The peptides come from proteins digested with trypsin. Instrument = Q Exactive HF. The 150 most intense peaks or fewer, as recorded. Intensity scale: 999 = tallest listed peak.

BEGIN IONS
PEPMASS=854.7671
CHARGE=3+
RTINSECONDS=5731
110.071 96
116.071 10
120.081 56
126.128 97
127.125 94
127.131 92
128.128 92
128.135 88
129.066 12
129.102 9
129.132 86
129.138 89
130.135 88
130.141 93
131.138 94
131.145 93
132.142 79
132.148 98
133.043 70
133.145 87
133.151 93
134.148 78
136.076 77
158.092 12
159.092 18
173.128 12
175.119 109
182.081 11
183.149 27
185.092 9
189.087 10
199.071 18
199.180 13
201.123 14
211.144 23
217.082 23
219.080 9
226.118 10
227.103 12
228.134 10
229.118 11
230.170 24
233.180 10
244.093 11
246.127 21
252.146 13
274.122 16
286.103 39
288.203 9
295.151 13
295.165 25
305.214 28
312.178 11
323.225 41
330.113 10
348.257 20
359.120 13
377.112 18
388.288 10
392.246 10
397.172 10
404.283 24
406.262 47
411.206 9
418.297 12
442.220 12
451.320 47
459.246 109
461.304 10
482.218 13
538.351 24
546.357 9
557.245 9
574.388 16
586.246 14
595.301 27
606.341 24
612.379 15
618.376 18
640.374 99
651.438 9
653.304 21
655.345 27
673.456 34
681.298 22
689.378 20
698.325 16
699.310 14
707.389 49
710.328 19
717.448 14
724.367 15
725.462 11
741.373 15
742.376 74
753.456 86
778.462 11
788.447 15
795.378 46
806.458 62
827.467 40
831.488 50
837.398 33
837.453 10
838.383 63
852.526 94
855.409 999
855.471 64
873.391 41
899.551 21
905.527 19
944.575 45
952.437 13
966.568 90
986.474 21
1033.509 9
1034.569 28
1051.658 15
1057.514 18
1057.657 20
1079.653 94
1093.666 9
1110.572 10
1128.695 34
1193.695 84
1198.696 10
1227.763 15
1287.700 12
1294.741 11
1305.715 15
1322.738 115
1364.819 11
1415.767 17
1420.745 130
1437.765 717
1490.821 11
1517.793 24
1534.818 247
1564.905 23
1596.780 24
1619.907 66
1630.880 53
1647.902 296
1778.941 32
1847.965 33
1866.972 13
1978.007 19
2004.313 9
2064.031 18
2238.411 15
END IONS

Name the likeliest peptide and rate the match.
[TMTpro]-TPHLVNLNEDPLMSEC[Carbamidomethyl]LLY, near certain

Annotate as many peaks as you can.
m/z 1437.765: b10
m/z 1647.902: b12
m/z 1534.818: b11
m/z 1420.745: b10-NH3
m/z 1322.738: b9
m/z 640.374: b3
m/z 132.148: reporter ion
m/z 126.128: reporter ion
m/z 110.071: immonium H
m/z 127.125: reporter ion
m/z 852.526: b5
m/z 1079.653: b7
m/z 131.138: reporter ion
m/z 130.141: reporter ion
m/z 133.151: reporter ion
m/z 131.145: reporter ion
m/z 128.128: reporter ion
m/z 127.131: reporter ion
m/z 966.568: b6
m/z 129.138: reporter ion
m/z 130.135: reporter ion
m/z 128.135: reporter ion
m/z 133.145: reporter ion
m/z 753.456: b4
m/z 129.132: reporter ion
m/z 1193.695: b8
m/z 132.142: reporter ion
m/z 134.148: reporter ion
m/z 136.076: immonium Y
m/z 133.043: immonium C(cam)
m/z 1619.907: a12
m/z 1630.880: b12-NH3
m/z 406.262: b1
m/z 1847.965: b14-H2O
m/z 1778.941: b13
m/z 305.214: tag ion
m/z 183.149: internal PL-CO
m/z 295.165: y2
m/z 1517.793: b11-NH3
m/z 217.082: internal SE
m/z 211.144: internal PL
m/z 246.127: internal C[Carbamidomethyl]L-CO
m/z 1978.007: b15-NH3
m/z 199.071: internal SE-H2O
m/z 377.112: internal SEC[Carbamidomethyl]
m/z 274.122: internal C[Carbamidomethyl]L
m/z 1305.715: b9-NH3
m/z 612.379: a3
m/z 1051.658: a7
m/z 359.120: internal NED
m/z 725.462: a4
m/z 1294.741: a9
m/z 244.093: internal NE
m/z 182.081: y1
m/z 228.134: internal NL
m/z 189.087: internal SE-CO
m/z 219.080: internal MS

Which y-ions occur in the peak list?
y1 and y2.